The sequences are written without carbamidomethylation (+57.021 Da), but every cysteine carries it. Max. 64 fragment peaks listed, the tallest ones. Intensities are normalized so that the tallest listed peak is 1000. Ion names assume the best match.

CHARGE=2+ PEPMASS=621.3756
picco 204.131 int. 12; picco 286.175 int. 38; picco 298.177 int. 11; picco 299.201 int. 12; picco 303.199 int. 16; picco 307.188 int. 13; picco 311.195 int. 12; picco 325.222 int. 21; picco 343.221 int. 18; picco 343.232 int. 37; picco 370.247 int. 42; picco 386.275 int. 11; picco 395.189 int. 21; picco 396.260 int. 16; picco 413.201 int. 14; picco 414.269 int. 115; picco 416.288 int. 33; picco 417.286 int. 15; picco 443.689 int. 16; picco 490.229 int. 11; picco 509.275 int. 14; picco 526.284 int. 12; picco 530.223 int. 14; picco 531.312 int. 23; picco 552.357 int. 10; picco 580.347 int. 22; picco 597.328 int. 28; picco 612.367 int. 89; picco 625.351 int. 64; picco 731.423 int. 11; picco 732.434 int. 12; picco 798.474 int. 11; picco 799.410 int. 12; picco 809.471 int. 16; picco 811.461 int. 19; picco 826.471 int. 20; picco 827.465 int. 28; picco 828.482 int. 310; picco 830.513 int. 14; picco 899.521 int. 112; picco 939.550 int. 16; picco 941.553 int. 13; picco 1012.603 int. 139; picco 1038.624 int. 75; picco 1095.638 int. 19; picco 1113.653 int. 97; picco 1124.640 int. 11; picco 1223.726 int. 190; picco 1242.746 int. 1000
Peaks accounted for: 204.131 is y2, 286.175 is y3-NH3, 298.177 is int(PSL), 303.199 is y3, 325.222 is b3-H2O, 343.232 is b3, 386.275 is a4, 396.260 is b4-H2O, 413.201 is int(PSLD), 414.269 is b4, 416.288 is y4, 526.284 is int(PSLDL), 531.312 is y5, 580.347 is b6-H2O, 612.367 is p-H2O^2, 625.351 is int(PSLDLV), 731.423 is y7, 798.474 is a8, 811.461 is y8-NH3, 826.471 is b8, 828.482 is y8, 899.521 is y9, 939.550 is b9, 1012.603 is y10, 1038.624 is b10, 1095.638 is b11, 1113.653 is y11
Matches: {"KTLAPSLDLVGK": "99%"}
Modifications: none
Formula: C56H100N14O17
Intensity explained: 47%
Bonds covered: 10 of 11

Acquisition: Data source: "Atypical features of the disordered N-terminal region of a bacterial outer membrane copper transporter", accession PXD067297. The sample is from Caulobacter vibrioides NA1000. Sample conditions: strain: NA1000; medium: PYE. Proteins were digested with trypsin. Instrument of acquisition: timsTOF Pro.